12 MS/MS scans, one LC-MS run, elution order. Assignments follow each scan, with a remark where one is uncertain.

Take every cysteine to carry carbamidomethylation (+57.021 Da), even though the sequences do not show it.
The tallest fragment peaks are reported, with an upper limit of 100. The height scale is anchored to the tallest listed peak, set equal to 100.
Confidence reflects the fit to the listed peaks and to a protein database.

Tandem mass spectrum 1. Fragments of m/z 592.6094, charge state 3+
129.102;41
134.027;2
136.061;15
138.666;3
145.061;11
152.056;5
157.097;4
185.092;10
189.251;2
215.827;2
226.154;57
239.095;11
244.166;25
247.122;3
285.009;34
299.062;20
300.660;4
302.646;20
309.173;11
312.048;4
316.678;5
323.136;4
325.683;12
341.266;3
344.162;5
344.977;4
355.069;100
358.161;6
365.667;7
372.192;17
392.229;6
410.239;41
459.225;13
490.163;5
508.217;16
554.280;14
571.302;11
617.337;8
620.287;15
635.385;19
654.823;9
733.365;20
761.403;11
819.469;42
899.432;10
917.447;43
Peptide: GSPKPS(ph)PQPSPKPS(ph)PK [probable, 90%]
Modified residues: phosphorylation on S6 and phosphorylation on S14 | Theoretical neutral mass: 1774.8056 Da | Share of listed intensity explained: 48% | Precursor neutral mass: 1774.806 Da
What each peak is:
244.17	y_2
508.22	y_4
733.37	y_6
917.45	y_8
459.23	y_8++
145.06	b_2
129.10	y_1-H2O
226.15	y_2-H2O
157.10	y_3-H3PO4++
410.24	y_4-H3PO4
635.39	y_6-H3PO4
819.47	y_8-H3PO4
899.43	y_8-H2O
654.82	y_12-H3PO4++

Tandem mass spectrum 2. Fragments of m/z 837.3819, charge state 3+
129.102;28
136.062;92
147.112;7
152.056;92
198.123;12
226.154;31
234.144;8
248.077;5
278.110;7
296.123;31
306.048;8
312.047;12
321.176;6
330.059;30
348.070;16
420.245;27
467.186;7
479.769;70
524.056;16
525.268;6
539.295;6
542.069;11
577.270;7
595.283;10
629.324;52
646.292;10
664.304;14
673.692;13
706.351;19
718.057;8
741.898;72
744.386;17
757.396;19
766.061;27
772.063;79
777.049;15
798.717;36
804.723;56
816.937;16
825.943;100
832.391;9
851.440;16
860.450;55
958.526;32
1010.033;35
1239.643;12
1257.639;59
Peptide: T(ph)PDGNKS(ph)PAPKPSDLRPGDVSSK [confident, 99%]
Modified residues: phosphorylation on T1 and phosphorylation on S7 | Theoretical neutral mass: 2509.1251 Da | Share of listed intensity explained: 55% | Precursor neutral mass: 2509.124 Da
What each peak is:
147.11	y_1
234.14	y_2
321.18	y_3
420.25	y_4
958.53	y_9
479.77	y_9++
1257.64	y_12
629.32	y_12++
741.90	y_14++
825.94	y_16++
706.35	y_20+++
129.10	y_1-H2O
816.94	y_16-H2O++
860.45	y_17-H3PO4++
1010.03	y_20-H3PO4++
296.12	b_3-H3PO4
467.19	b_5-H3PO4
595.28	b_6-H3PO4
804.72	precursor-H3PO4+++
226.15	internal-PK
525.27	internal-PKPSD

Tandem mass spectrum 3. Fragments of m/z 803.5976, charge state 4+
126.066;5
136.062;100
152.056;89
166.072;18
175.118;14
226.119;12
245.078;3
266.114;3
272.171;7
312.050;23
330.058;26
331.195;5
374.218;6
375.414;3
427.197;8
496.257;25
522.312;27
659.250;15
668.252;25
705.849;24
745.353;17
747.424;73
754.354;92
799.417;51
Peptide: EDSSGMHHENQTYPPYS(ph)PQAQPQPIHR [possible, 50%]
Precursor neutral mass: 3210.361 Da
What each peak is:
175.12	y_1
522.31	y_4
747.42	y_6
374.22	y_6++
245.08	b_2
799.42	y_14-H3PO4++
668.25	b_12-H2O++

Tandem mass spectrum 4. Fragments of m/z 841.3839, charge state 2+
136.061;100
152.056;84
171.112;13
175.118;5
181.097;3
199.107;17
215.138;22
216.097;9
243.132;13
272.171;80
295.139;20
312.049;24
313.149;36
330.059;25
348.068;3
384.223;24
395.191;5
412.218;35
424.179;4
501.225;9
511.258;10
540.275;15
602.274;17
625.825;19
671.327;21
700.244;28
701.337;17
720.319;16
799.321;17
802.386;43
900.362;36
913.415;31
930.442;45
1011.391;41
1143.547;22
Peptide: LEPTNVQTVTCS(ph)PR [confident, 99%]
Modified residues: phosphorylation on S12 | Theoretical neutral mass: 1680.7542 Da | Share of listed intensity explained: 64% | Precursor neutral mass: 1680.753 Da
What each peak is:
175.12	y_1
272.17	y_2
700.24	y_5
799.32	y_6
900.36	y_7
720.32	y_12++
243.13	b_2
501.23	y_4-H3PO4
602.27	y_5-H3PO4
701.34	y_6-H3PO4
802.39	y_7-H3PO4
930.44	y_8-H3PO4
1011.39	y_8-NH3
1143.55	y_10-H3PO4
671.33	y_12-H3PO4++
215.14	a_2
171.11	internal-PT-CO
181.10	internal-PT-H2O
199.11	internal-PT
216.10	internal-TN
295.14	internal-PTN-H2O
313.15	internal-PTN
412.22	internal-PTNV
540.28	internal-PTNVQ

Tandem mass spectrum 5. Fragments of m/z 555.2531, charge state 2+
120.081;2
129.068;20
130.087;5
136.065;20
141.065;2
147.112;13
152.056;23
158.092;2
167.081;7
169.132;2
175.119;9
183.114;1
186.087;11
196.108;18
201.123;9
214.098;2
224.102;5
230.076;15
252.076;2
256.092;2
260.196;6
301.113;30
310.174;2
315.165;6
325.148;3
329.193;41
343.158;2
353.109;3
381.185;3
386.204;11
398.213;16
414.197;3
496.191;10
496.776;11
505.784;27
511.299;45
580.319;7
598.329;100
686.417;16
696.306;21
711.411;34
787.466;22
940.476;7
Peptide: AGGDLSLS(ph)PGR [confident, 99%]
Modified residues: phosphorylation on S8 | Theoretical neutral mass: 1108.4914 Da | Share of listed intensity explained: 62% | Precursor neutral mass: 1108.492 Da
What each peak is:
175.12	y_1
329.19	y_3
496.19	y_4
696.31	y_6
186.09	b_3
301.11	b_4
414.20	b_5
398.21	y_4-H3PO4
511.30	y_5-H3PO4
598.33	y_6-H3PO4
711.41	y_7-H3PO4
940.48	y_10-H3PO4
158.09	a_3
386.20	a_5
183.11	internal-LS-H2O
201.12	internal-LS
230.08	internal-GGD
343.16	internal-GGDL

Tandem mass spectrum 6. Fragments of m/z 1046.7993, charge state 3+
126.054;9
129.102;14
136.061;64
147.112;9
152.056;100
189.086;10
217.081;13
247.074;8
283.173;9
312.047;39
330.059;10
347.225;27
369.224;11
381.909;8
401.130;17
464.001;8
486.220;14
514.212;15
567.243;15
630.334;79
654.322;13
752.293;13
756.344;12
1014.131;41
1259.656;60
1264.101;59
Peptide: SEDS(ph)IAGSGVEHSTPDTEPGKEESWVSIK [unlikely, 35%]; SEDSIAGSGVEHST(ph)PDTEPGKEESWVSIK [unlikely, 10%]; SEDSIAGSGVEHS(ph)TPDTEPGKEESWVSIK [unlikely, 5%]
Precursor neutral mass: 3137.376 Da
What each peak is (best match):
147.11	y_1
347.23	y_3
1259.66	y_11
630.33	y_11++
1264.10	y_24++
217.08	b_2
129.10	y_1-H2O
401.13	b_4-H3PO4
514.21	b_5-H3PO4
189.09	a_2
1014.13	precursor-H3PO4+++
283.17	internal-PGK

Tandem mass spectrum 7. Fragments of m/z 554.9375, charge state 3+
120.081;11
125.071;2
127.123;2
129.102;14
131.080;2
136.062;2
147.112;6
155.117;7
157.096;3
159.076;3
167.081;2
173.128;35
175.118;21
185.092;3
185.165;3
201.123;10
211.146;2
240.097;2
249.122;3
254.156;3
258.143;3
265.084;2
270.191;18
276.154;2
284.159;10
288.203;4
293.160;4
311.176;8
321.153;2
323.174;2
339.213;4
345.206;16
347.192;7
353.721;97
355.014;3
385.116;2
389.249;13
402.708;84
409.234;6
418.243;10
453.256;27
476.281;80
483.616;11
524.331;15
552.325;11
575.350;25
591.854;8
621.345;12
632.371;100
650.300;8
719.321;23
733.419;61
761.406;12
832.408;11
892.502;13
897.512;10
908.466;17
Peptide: RLS(ph)NVS(ph)LTGVSTIR [confident, 99%]
Modified residues: phosphorylation on S3 and phosphorylation on S6 | Theoretical neutral mass: 1661.7903 Da | Share of listed intensity explained: 49% | Precursor neutral mass: 1661.791 Da
What each peak is:
175.12	y_1
288.20	y_2
389.25	y_3
476.28	y_4
575.35	y_5
632.37	y_6
733.42	y_7
270.19	b_2
650.30	b_5
339.21	b_3-H3PO4
453.26	b_4-H3PO4
552.33	b_5-H3PO4
719.32	b_6-H3PO4
832.41	b_7-H3PO4
129.10	internal-GV-CO
131.08	internal-TG-CO
157.10	internal-GV
159.08	internal-TG
258.14	internal-TGV

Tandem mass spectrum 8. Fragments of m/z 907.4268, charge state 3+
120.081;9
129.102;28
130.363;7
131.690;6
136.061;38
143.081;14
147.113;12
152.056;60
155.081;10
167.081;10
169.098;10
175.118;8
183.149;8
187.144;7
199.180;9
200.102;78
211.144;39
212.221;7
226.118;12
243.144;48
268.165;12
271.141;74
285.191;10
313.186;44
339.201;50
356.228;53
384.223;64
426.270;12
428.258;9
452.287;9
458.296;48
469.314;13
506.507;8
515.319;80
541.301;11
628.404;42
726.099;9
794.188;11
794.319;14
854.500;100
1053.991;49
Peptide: AAGALLTEGEACHMSLSS(ph)PELGPLTK [possible, 45%]; AAGALLTEGEACHMSLS(ph)SPELGPLTK [unlikely, 20%]; AAGALLTEGEACHMS(ph)LSSPELGPLTK [unlikely, 15%]
Precursor neutral mass: 2719.259 Da
What each peak is (best match):
147.11	y_1
458.30	y_4
515.32	y_5
628.40	y_6
854.50	y_8
143.08	b_2
200.10	b_3
271.14	b_4
384.22	b_5
129.10	y_1-H2O
243.14	a_4
356.23	a_5
155.08	internal-GP
183.15	internal-PL-CO
211.14	internal-PL
268.17	internal-LGP
313.19	internal-AGAL

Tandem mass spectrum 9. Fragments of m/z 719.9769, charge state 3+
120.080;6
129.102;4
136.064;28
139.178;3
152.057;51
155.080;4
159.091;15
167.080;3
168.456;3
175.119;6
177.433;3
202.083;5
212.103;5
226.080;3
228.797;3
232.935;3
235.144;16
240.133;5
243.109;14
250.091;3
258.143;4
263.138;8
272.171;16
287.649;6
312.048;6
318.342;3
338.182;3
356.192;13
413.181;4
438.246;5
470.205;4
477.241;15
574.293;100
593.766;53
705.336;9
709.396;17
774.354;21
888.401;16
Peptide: QNLWFANPGGSNS(ph)MPSQSR [probable, 95%]
Modified residues: phosphorylation on S13 | Theoretical neutral mass: 2156.9099 Da | Share of listed intensity explained: 61% | Precursor neutral mass: 2156.909 Da
What each peak is:
175.12	y_1
477.24	y_4
574.29	y_5
287.65	y_5++
705.34	y_6
243.11	b_2
356.19	b_3
774.35	y_7-H3PO4
888.40	y_8-H3PO4
593.77	y_12-H3PO4++
226.08	b_2-NH3
338.18	b_3-H2O
155.08	internal-PG
202.08	internal-SN
212.10	internal-NP
120.08	imm. F
159.09	imm. W

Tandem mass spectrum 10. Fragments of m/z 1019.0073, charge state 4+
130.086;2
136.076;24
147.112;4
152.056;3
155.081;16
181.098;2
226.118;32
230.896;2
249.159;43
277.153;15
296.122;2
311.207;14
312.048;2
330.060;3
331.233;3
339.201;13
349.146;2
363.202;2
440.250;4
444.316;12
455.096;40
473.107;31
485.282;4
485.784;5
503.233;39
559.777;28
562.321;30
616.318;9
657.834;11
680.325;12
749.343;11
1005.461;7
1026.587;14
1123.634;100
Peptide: YLPGAITS(ph)PDEHILTPDSSFSKSPESLPGPALEDIAIK [unlikely, 15%]; YLPGAITSPDEHILTPDSSFSKS(ph)PESLPGPALEDIAIK [unlikely, 15%]; YLPGAITSPDEHILT(ph)PDSSFSKSPESLPGPALEDIAIK [unlikely, 10%]
Precursor neutral mass: 4072.000 Da
What each peak is (best match):
147.11	y_1
331.23	y_3
444.32	y_4
485.28	y_9++
1026.59	y_10
1123.63	y_11
562.32	y_11++
277.15	b_2
130.09	y_1-NH3
249.16	a_2
155.08	internal-PG
226.12	internal-PGA
339.20	internal-LPGA
363.20	internal-FSK
440.25	internal-PGAIT
136.08	imm. Y
485.78	y_9++ M+1

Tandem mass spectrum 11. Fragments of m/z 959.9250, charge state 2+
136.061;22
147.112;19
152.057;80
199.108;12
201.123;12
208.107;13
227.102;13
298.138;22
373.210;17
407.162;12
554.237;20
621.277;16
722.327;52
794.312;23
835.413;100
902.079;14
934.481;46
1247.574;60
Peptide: DSLSS(ph)PGNFVLTCQWK [likely, 70%]; DSLS(ph)SPGNFVLTCQWK [unlikely, 15%]; DS(ph)LSSPGNFVLTCQWK [unlikely, 5%]
Precursor neutral mass: 1917.835 Da
What each peak is (best match):
147.11	y_1
621.28	y_4
722.33	y_5
835.41	y_6
934.48	y_7
298.14	b_3-H2O
201.12	internal-SL

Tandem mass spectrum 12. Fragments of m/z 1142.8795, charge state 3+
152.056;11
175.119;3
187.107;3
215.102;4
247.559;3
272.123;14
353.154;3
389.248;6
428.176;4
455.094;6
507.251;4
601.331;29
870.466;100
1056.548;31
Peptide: HNTPSLLEAALTQEAST(ph)PDSQVWPTAPDITR [unlikely, 20%]; HNTPS(ph)LLEAALTQEASTPDSQVWPTAPDITR [unlikely, 15%]; HNTPSLLEAALTQEASTPDS(ph)QVWPTAPDITR [unlikely, 10%]; HNTPSLLEAALTQEAS(ph)TPDSQVWPTAPDITR [unlikely, 10%]
Precursor neutral mass: 3425.617 Da
What each peak is (best match):
175.12	y_1
389.25	y_3
601.33	y_5
870.47	y_8
1056.55	y_9
353.15	b_3
272.12	internal-EAA
428.18	internal-PDSQ

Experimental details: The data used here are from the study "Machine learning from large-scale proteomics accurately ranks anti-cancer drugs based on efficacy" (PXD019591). The sample derives from Homo sapiens. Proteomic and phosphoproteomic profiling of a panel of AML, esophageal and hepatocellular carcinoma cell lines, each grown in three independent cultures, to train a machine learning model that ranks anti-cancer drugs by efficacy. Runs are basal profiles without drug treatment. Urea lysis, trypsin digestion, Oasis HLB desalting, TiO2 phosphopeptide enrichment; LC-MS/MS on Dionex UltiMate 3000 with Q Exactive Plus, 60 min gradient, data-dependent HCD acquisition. The sample: material: cancer cell line. The digest was prepared with trypsin. Instrument for these spectra: Q Exactive Plus.